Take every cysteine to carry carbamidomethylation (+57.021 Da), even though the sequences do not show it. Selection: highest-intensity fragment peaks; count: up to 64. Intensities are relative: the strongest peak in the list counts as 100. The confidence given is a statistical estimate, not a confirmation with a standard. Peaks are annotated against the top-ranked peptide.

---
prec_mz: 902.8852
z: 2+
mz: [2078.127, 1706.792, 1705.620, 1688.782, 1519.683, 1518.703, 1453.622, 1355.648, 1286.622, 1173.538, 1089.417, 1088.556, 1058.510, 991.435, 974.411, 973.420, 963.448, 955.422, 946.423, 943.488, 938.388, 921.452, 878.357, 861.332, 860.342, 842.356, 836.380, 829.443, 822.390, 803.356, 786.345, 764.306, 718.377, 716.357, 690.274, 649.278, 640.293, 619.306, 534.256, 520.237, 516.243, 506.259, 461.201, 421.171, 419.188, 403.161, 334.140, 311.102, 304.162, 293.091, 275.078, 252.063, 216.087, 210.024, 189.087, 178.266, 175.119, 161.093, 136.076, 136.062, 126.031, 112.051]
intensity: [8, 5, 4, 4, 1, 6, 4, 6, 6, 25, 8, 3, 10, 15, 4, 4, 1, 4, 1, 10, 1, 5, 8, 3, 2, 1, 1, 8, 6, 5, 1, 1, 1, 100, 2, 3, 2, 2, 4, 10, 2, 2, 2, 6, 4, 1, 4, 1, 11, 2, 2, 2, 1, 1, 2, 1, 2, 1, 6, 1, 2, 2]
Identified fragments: 175.119 y1 | 304.162 y2 | 419.188 y3 | 520.237 y4 | 619.306 y5 | 716.357 y6 | 829.443 y7 | 943.488 y8 | 1058.510 y9 | 1173.538 y10 | 1286.622 y11 | 1453.622 y12 | 189.087 b2 | 1089.417 b9 | 1355.648 y12-H3PO4 | 1518.703 y13-H3PO4 | 334.140 b3-H2O | 421.171 b4-H3PO4 | 534.256 b5-H3PO4 | 649.278 b6-H3PO4 | 764.306 b7-H3PO4 | 878.357 b8-H3PO4 | 991.435 b9-H3PO4 | 161.093 a2 | 136.076 immonium Y
What it could be: {"STYS(+79.97)LDDNIPVTDER": "99%"}
Precursor mass error: -0.3 ppm | Cleavages seen: 13 of 14 | Protein: Exocyst complex component 2 (A0A913YC13) | Residues: 689-703 | Organism: Exaiptasia diaphana | Measured neutral mass: 1803.756 Da | Order not shown by the fragments: S1-T2

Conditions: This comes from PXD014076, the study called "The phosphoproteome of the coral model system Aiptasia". The sample under study is from Exaiptasia diaphana. Recorded for this sample: material: whole anemones; extract: TiO2 phosphopeptide enrichment after high pH fractionation. The digest was prepared with trypsin. Fragment peaks have been charge-reduced to 1+ wherever their charge could be determined.